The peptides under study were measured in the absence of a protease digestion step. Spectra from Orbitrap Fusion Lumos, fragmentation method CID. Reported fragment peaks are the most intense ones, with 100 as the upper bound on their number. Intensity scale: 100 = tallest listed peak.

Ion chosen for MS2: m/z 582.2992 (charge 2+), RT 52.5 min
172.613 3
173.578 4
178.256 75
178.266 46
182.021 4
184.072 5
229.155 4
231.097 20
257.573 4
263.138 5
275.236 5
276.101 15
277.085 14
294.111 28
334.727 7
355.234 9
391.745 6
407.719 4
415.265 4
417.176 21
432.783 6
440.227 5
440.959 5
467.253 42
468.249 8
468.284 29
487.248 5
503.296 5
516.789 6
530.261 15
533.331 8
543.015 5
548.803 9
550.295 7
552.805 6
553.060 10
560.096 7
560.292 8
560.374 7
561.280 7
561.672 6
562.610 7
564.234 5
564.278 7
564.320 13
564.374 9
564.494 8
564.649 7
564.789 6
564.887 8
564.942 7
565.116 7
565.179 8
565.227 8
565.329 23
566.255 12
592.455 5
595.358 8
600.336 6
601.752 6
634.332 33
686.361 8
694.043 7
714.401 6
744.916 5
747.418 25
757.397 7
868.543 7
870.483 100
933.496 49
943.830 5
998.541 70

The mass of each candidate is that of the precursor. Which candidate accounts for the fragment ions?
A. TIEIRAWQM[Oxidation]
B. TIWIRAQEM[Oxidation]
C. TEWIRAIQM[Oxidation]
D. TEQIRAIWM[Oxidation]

Choice C (TEWIRAIQM[Oxidation]). b and y ions matched: 3 for A, 1 for B, 12 for C and 4 for D.

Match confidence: 0.99
Explained peaks:
870.483	b7+
998.541	b8+
933.496	y7+
467.253	y7++
634.332	y5+
294.111	y2+
747.418	y6+
417.176	b3+
231.097	b2+
276.101	y2-H2O+
530.261	b4+
277.085	y2-NH3+
686.361	b5+
757.397	b6+
550.295	precursor-CH4SO++